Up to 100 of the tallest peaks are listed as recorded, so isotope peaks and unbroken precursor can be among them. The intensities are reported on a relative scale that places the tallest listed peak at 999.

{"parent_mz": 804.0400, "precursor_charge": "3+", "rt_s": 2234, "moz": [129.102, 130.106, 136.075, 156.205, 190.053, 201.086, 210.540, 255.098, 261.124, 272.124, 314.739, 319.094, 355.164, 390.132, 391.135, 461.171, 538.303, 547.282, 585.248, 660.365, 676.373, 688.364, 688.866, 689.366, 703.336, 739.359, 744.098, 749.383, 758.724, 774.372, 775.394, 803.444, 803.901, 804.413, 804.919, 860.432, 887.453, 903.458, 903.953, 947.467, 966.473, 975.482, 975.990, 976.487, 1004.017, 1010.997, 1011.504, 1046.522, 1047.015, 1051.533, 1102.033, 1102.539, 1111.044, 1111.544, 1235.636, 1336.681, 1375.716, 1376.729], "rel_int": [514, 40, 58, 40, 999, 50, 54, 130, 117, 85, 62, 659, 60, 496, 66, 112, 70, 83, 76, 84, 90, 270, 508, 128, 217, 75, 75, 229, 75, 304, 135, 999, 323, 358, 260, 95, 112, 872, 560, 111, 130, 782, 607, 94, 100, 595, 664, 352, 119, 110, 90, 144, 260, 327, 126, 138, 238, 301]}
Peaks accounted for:
190.053,b(1)
903.458,y(17)²⁺
975.482,y(19)²⁺
1011.504,y(20)²⁺ M+1
319.094,b(2)
975.990,y(19)²⁺ M+1
1010.997,y(20)²⁺
903.953,y(17)²⁺ M+1
390.132,b(3)
1046.522,y(21)²⁺
1111.544,y(22)²⁺ M+1
774.372,y(7)
1111.044,y(22)²⁺
703.336,y(6)
1102.539,y(22)-NH3²⁺
1336.681,y(12)
255.098,b(2)-CH4SO
966.473,y(19)-H2O²⁺
1235.636,y(11)
1047.015,y(21)²⁺ M+1
887.453,y(8)
461.171,b(4)
976.487,y(19)²⁺ M+2
1102.033,y(22)-H2O²⁺
272.124,int EAA
391.135,b(3) M+1
136.075,Y immonium
201.086,int EA
Match: [Acetyl]-M[Oxidation]EAAGSPAATETGKYIASTQRPD 0.90
Modifications: acetylation on the N-terminus and oxidation on M1 | Elemental formula: C100H160N28O39S | Precursor mass error: -5.7 ppm | From protein: Partner of Y14 and mago (PYM1, Q9BRP8) | Location: 1-23 | Measured neutral mass: 2409.098 Da

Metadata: Organism(s): Homo sapiens. These are HCD spectra.